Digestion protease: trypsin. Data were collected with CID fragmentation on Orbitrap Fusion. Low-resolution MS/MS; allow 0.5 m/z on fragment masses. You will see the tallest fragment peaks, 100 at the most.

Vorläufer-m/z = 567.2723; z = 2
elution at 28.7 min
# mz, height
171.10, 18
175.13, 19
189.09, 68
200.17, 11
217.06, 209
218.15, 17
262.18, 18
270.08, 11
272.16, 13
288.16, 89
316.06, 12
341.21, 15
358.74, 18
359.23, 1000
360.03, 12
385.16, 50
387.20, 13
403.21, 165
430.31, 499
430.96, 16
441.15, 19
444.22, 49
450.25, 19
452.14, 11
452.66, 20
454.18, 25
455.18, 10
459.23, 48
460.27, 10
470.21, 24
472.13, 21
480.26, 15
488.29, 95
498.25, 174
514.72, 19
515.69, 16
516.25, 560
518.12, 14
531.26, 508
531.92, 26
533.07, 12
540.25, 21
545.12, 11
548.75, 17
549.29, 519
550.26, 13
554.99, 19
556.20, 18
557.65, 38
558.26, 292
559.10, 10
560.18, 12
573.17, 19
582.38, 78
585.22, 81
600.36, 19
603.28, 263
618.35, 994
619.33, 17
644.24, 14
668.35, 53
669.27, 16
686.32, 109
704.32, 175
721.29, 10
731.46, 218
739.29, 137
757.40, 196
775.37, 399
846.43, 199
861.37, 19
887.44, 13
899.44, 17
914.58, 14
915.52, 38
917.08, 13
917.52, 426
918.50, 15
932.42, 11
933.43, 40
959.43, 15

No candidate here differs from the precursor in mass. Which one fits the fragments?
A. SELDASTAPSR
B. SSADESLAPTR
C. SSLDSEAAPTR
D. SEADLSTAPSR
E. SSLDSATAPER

The answer is D. A count of matched b and y ions gives 14 for A, 7 for B, 11 for C, 18 for D and 10 for E.

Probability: 0.99
Fragment matches: a2 (189.09), b2 (217.06), b3 (288.16), y3 (359.23), b4-H2O (385.16), b4 (403.21), y4 (430.31), y9++ (459.23), a5 (488.29), b5-H2O (498.25), b5 (516.25), y5 (531.26), parent-H2O++ (558.26), b6-H2O (585.22), b6 (603.28), y6 (618.35), y6 M+1 (619.33), b7-H2O (686.32), b7 (704.32), y7 (731.46), b8-H2O (757.40), b8 (775.37), y8 (846.43), y9 (917.52), y9 M+1 (918.50)